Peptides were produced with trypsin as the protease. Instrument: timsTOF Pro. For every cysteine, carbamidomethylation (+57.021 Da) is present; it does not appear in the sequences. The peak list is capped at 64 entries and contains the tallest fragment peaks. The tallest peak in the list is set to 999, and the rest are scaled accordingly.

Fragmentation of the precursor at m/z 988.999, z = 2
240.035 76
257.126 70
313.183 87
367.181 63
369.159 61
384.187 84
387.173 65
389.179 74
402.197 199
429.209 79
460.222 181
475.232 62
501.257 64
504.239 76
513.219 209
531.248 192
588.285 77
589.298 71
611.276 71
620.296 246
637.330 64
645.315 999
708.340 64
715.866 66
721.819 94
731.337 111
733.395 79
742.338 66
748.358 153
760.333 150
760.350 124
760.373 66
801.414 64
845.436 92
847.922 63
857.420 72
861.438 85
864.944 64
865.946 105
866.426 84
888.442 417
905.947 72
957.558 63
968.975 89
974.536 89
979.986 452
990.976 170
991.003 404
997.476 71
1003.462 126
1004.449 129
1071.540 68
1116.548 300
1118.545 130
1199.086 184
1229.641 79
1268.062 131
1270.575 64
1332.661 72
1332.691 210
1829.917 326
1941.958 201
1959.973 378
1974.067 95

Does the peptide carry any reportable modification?
The answer is no.

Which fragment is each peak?
588.29 is y6, 645.32 is y7 +G, 760.33 is y8 +D, 888.44 is y9 +K, 1003.46 is y10 +D, 1116.55 is y11 +L, 1229.64 is y12 +L, 864.94 is y17 2+, 1829.92 is y18 +T, 620.30 is b6, 748.36 is b7 +Q, 861.44 is b8 +L, 974.54 is b9 +L, 1332.69 is b12 +DKD, 742.34 is y8-H2O, 460.22 is b4-H2O, 531.25 is b5-H2O, 731.34 is b7-NH3, 1071.54 is b10-H2O, 979.99 is precursor-H2O 2+, 402.20 is internal TQTA

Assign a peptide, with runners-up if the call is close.
FTQTAAQLLDKDGPMAGGR (confidence 99%)

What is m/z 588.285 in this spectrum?
The signal at m/z 588.285 corresponds to y6, namely the last 6 residues (PMAGGR), charge 1+.

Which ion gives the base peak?
m/z 645.315 is y7: the last 7 residues (GPMAGGR), charge 1+.

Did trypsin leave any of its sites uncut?
1: after K11.